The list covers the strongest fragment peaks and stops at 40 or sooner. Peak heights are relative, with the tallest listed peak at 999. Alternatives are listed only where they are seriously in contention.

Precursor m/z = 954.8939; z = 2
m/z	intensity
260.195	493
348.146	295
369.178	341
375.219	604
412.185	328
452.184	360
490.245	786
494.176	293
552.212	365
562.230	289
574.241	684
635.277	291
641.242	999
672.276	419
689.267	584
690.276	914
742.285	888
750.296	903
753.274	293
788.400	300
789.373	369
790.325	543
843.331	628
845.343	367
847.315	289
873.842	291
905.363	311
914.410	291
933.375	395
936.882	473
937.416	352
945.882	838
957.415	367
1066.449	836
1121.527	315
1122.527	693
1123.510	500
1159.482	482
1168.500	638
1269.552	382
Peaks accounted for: 260.195: y2; 375.219: y3; 490.245: y4; 641.242: y5; 742.285: y6; 790.325: b7; 843.331: y7; 945.882: precursor-18(2+); 1066.449: b9
Best hit: TYDATTHFETTC[Trioxidation]DDIK
Assignment confidence: 40%

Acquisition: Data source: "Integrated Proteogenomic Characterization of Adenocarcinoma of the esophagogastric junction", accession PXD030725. The sample originates from Homo sapiens. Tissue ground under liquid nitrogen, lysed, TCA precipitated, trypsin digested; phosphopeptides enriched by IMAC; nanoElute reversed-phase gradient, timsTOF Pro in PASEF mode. The sample: material: esophagogastric junction tissue. The proteins underwent trypsin digestion.